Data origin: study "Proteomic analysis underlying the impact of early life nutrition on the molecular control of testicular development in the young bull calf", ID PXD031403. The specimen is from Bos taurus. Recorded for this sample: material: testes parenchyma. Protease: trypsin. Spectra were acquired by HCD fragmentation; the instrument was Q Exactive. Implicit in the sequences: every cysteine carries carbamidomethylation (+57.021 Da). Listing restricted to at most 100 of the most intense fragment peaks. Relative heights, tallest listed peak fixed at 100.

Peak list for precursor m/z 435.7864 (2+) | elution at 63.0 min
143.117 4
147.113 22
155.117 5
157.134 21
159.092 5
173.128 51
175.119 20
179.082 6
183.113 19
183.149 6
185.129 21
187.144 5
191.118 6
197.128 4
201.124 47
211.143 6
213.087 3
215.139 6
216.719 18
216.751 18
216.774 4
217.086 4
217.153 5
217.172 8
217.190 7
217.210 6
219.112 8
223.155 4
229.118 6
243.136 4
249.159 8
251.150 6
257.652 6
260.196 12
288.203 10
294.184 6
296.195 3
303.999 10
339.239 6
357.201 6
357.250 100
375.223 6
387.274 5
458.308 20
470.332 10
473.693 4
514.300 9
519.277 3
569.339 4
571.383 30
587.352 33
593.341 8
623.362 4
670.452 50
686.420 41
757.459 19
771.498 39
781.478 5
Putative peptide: VTVTIPLK
Probability: 99%
Chemical formula: C41H75N9O11; Precursor error: -0.4 ppm; Explained intensity: 51%; Bond coverage: 7 of 7; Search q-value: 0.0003; Source protein: Integrin subunit alpha 4 (ITGA4, F1MEF6); Protein positions: 764-771; Observed mass: 869.558 Da; Order not fixed by the main ion series: none
Peaks accounted for:
mz,ion
147.11,y1+
173.13,a2+
183.11,b2-H2O+
183.15,int. IP-CO
187.14,int. TI-CO
197.13,int. TI-H2O
201.12,b2+
211.14,int. IP
215.14,int. TI
260.20,y2+
339.24,y3-H2O+
357.25,y3+
470.33,y4+
571.38,y5+
670.45,y6+
771.50,y7+
Another precursor seems to contribute: LAVEAVLR (2+, m/z 435.77): y1+ 175.12, b2+ 185.13, y2+ 288.20, y3+ 387.27, y4+ 458.31, y5+ 587.35, y6+ 686.42, y7+ 757.46